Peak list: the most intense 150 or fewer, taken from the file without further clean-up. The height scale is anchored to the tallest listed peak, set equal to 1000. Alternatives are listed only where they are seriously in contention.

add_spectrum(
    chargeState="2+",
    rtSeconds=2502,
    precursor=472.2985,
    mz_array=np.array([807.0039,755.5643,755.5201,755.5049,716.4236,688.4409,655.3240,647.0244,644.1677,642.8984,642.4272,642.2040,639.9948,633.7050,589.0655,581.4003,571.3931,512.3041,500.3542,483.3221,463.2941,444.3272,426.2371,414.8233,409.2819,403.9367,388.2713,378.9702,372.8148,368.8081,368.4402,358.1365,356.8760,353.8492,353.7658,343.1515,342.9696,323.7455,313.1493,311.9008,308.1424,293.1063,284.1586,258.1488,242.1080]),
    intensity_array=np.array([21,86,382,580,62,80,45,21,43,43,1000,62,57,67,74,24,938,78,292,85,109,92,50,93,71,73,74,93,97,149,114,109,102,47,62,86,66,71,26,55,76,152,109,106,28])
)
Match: STLAALLVR
Reliability: high
PTMs: none
Calculated monoisotopic mass: 942.5862 Da
Matched intensity: 48%
Cleavages seen: 4 of 8
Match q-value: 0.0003
Annotation: 500.3542 = y4, 571.3931 = y5, 642.4272 = y6, 755.5201 = y7, 483.3221 = y4-NH3, 284.1586 = b3-H2O, 426.2371 = b5-H2O, 463.2941 = parent-H2O(2+)

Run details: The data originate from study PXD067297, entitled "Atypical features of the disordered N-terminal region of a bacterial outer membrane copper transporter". The sample was sourced from Caulobacter vibrioides NA1000. Sample conditions: strain: NA1000; medium: PYE. Proteins were proteolysed with trypsin. What were the spectra measured on? timsTOF Pro.